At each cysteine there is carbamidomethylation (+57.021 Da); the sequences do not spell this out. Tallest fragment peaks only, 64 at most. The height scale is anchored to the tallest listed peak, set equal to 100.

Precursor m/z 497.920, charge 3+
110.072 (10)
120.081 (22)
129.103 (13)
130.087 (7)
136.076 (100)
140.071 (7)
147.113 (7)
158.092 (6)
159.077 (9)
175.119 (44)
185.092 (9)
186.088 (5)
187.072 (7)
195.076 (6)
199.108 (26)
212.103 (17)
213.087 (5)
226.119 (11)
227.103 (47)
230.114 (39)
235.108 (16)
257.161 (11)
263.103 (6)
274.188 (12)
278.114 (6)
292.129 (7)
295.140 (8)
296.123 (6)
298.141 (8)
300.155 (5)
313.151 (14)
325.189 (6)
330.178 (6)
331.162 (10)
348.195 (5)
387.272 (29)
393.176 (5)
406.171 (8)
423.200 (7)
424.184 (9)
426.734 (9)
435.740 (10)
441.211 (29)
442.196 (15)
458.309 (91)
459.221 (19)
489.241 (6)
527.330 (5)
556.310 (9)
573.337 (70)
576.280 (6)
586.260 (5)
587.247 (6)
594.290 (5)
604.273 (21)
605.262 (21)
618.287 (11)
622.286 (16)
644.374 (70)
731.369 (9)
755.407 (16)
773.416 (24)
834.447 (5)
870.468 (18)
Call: QTTQYPEAN(+0.98)ALVR
How sure: confident
Runners-up: n/a
Mods: deamidation on N9
Chemical formula: C64H102N18O23
Theoretical neutral mass: 1490.7365 Da
Cleavages seen: 11 of 12
Precursor neutral mass: 1490.738 Da
Explained peaks: 175.12 (y1) | 274.19 (y2) | 387.27 (y3) | 458.31 (y4) | 573.34 (y5) | 644.37 (y6) | 773.42 (y7) | 870.47 (y8) | 435.74 (y8++) | 230.11 (b2) | 331.16 (b3) | 459.22 (b4) | 622.29 (b5) | 158.09 (y1-NH3) | 257.16 (y2-NH3) | 556.31 (y5-NH3) | 755.41 (y7-H2O) | 426.73 (y8-H2O++) | 212.10 (b2-H2O) | 213.09 (b2-NH3) | 313.15 (b3-H2O) | 441.21 (b4-H2O) | 442.20 (b4-NH3) | 604.27 (b5-H2O) | 605.26 (b5-NH3) | 594.29 (a5) | 159.08 (internal AN(+0.98)-CO) | 187.07 (internal AN(+0.98)) | 199.11 (internal PE-CO) | 227.10 (internal PE) | 292.13 (internal QY) | 298.14 (internal PEA) | 300.16 (internal N(+0.98)AL) | 393.18 (internal TQY) | 136.08 (imm. Y)

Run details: Experimental condition: organism: Mus musculus; material: G1E-ΔEnh cells, anti-HA pulldown. Instrument used: Q Exactive.